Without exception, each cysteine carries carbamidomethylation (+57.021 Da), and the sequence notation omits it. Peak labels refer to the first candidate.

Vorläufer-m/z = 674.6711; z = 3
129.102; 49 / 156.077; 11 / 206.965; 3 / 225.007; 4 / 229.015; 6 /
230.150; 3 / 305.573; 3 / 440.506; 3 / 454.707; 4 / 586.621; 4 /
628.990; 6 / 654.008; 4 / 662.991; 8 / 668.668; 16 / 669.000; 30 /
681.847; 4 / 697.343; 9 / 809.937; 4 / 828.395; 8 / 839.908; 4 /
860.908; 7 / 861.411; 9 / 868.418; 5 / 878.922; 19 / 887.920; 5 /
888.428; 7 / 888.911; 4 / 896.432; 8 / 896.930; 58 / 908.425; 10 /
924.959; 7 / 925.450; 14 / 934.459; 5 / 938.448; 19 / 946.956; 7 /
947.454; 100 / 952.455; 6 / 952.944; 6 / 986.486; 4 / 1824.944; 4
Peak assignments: 156.077 -> y(1), 230.150 -> b(2), 668.668 -> precursor-H2O(3+), 669.000 -> precursor-NH3(3+), 697.343 -> y(12)(2+), 839.908 -> y(15)(2+), 868.418 -> y(16)(2+), 887.920 -> y(17)-H2O(2+), 888.428 -> y(17)-H2O(2+)+i, 896.930 -> y(17)(2+), 908.425 -> y(8), 924.959 -> b(18)-H2O(2+), 925.450 -> b(18)-NH3(2+), 938.448 -> y(18)-H2O(2+), 947.454 -> y(18)(2+)
Proposed peptide: KTGGAVDRLTDTSRYTGSH - fairly confident
Mods: none
Calculated monoisotopic mass: 2020.9926 Da
Share of listed intensity explained: 61%
Bonds covered: 7 of 18
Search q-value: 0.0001
Protein's organism: Homo sapiens
Observed mass: 2020.991 Da

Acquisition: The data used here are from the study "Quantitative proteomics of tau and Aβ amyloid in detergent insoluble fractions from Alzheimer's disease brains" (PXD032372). Derived from Homo sapiens. The sample: material: frontal cortex; clinical group: Alzheimer's disease. Proteolytic enzyme: Lys-N. Data were collected with HCD fragmentation on Orbitrap Eclipse.